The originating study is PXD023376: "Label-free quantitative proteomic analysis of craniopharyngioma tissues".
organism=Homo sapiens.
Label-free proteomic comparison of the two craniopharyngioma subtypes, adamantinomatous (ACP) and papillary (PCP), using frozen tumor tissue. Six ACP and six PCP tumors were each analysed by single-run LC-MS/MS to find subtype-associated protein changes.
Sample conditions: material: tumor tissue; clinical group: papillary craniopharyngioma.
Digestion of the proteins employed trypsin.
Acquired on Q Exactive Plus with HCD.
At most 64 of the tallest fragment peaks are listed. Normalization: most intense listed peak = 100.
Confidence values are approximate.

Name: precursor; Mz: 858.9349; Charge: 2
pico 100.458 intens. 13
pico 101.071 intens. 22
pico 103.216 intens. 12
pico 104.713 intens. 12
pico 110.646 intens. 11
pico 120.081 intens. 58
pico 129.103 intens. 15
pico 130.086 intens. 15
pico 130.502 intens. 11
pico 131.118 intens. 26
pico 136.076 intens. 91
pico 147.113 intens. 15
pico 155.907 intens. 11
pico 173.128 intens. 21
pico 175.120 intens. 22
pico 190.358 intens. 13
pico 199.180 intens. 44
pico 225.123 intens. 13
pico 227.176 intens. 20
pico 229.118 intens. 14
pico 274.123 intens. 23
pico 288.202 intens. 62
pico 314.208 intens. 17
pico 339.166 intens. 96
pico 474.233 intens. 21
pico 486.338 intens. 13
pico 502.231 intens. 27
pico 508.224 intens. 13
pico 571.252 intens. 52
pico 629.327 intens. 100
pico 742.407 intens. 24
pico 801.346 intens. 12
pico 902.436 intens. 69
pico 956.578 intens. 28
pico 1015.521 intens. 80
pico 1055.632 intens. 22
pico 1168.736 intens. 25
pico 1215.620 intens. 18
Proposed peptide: [Gln->pyro-Glu]-QLNYSLLC[Carbamidomethyl]LPEDIR (99%)
Matched intensity: 69% | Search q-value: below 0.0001 | Organism: Homo sapiens | Observed mass: 1715.855 Da | Order not shown by the fragments: Q1-L2, S5-L6, P10-D12
Annotated peaks: 101.071 immonium Q, 136.076 immonium Y, 175.120 y1, 199.180 internal LL-CO, 225.123 b2, 227.176 internal LL, 229.118 internal DI, 274.123 internal LC[Carbamidomethyl], 288.202 y2, 314.208 internal SLL, 339.166 b3, 474.233 a4, 502.231 b4, 571.252 b5-H2O, 629.327 y5, 742.407 y6, 902.436 y7, 1015.521 y8